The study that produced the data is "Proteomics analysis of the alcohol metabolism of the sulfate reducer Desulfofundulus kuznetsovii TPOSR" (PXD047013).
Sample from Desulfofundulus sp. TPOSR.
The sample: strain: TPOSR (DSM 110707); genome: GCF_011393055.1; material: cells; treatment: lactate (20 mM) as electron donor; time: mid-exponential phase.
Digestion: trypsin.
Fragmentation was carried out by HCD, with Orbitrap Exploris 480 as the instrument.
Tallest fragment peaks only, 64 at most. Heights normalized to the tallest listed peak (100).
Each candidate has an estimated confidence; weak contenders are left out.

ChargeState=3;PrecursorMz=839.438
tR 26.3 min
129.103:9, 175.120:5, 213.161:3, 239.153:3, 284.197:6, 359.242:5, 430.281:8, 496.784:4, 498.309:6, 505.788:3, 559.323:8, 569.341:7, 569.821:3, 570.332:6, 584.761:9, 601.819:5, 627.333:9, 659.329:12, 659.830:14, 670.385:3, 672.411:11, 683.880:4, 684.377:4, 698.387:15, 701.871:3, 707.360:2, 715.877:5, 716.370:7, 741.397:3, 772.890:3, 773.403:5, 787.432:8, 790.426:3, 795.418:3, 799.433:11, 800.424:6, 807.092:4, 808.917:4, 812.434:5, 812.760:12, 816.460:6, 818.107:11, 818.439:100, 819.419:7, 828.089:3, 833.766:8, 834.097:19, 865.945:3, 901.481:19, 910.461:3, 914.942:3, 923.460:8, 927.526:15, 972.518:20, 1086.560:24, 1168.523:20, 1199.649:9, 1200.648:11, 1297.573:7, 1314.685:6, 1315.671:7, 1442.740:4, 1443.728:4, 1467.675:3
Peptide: VREIAETKM(ox)QDLNANDIEAAIR
Confidence: 0.99
Chemical formula: C104H178N32O38S
Bond coverage: 17 of 21
Precursor neutral mass: 2515.292 Da
Assignments:
129.103:9 <none>, 175.120:5 <y1>, 213.161:3 <none>, 239.153:3 <b2-NH3>, 284.197:6 <none>, 359.242:5 <y3>, 430.281:8 <y4>, 496.784:4 <none>, 498.309:6 <b4>, 505.788:3 <none>, 559.323:8 <y5>, 569.341:7 <b5>, 569.821:3 <none>, 570.332:6 <none>, 584.761:9 <none>, 601.819:5 <b10++>, 627.333:9 <none>, 659.329:12 <b11++>, 659.830:14 <b11++ 13C>, 670.385:3 <none>, 672.411:11 <y6>, 683.880:4 <none>, 684.377:4 <none>, 698.387:15 <b6>, 701.871:3 <none>, 707.360:2 <b12-NH3++>, 715.877:5 <b12++>, 716.370:7 <none>, 741.397:3 <none>, 772.890:3 <b13++>, 773.403:5 <none>, 787.432:8 <y7>, 790.426:3 <none>, 795.418:3 <none>, 799.433:11 <b7>, 800.424:6 <none>, 807.092:4 <none>, 808.917:4 <none>, 812.434:5 <none>, 812.760:12 <none>, 816.460:6 <none>, 818.107:11 <prec-CH4SO+++>, 818.439:100 <none>, 819.419:7 <none>, 828.089:3 <none>, 833.766:8 <prec-NH3+++>, 834.097:19 <prec-NH3+++ 13C>, 865.945:3 <none>, 901.481:19 <y8>, 910.461:3 <none>, 914.942:3 <none>, 923.460:8 <none>, 927.526:15 <b8>, 972.518:20 <y9>, 1086.560:24 <y10>, 1168.523:20 <none>, 1199.649:9 <y11>, 1200.648:11 <y11 13C>, 1297.573:7 <none>, 1314.685:6 <y12>, 1315.671:7 <none>, 1442.740:4 <y13>, 1443.728:4 <none>, 1467.675:3 <none>